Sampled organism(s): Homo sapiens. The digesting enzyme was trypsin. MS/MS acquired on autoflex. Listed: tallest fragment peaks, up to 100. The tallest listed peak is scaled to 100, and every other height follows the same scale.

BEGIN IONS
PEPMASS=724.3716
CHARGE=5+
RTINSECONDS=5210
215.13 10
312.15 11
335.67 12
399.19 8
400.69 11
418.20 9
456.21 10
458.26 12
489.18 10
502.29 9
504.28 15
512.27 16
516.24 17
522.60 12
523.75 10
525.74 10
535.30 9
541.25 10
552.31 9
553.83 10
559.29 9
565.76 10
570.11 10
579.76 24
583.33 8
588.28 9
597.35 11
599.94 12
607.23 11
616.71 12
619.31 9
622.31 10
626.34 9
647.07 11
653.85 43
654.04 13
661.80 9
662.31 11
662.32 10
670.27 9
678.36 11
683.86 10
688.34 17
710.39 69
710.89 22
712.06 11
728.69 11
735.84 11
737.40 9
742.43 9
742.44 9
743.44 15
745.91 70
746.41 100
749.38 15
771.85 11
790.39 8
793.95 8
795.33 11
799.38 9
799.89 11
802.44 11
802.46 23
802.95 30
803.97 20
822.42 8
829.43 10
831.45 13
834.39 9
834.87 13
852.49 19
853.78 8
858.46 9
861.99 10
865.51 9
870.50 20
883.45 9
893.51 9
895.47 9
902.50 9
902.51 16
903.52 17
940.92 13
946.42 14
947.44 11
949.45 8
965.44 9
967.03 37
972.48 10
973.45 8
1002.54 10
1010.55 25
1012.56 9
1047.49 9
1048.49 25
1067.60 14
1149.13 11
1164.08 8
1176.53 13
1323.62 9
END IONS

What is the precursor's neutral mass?
3616.822 Da. Working: subtract the proton mass 1.00728 from the m/z, then multiply by 5.

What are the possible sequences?
KDTLTEEETQFYISETVLAIDAIHQLGFIHR
Match confidence: 0.98
Next best: none in contention

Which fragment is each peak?
b7-NH3++ at 400.69; b4 at 458.26; TEEE internal at 489.18; y8++ at 504.28; y14+++ at 535.30; y9-NH3++ at 552.31; b10-NH3++ at 579.76; b10++ at 588.28; y11++ at 653.85; b11++ at 661.80; b11++ M+1 at 662.31; b6 at 688.34; y12++ at 710.39; y13-NH3++ at 737.40; y6 at 742.44; y13++ at 745.91; y13++ M+1 at 746.41; y14-NH3++ at 793.95; b7-H2O at 799.38; b13++ at 799.89; y14++ at 802.46; b14-H2O++ at 834.39; b14-NH3++ at 834.87; y7 at 870.50; y16-H2O++ at 893.51; y16++ at 902.51; b8 at 946.42; b16-H2O++ at 949.45; y17++ at 967.03; y18++ at 1010.55; b9 at 1047.49

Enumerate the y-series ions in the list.
y6, y7, y8, y11, y12, y13, y14, y16, y17 and y18.

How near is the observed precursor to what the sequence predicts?
The mass error is -5.4 ppm, as the calculated m/z is 724.3755.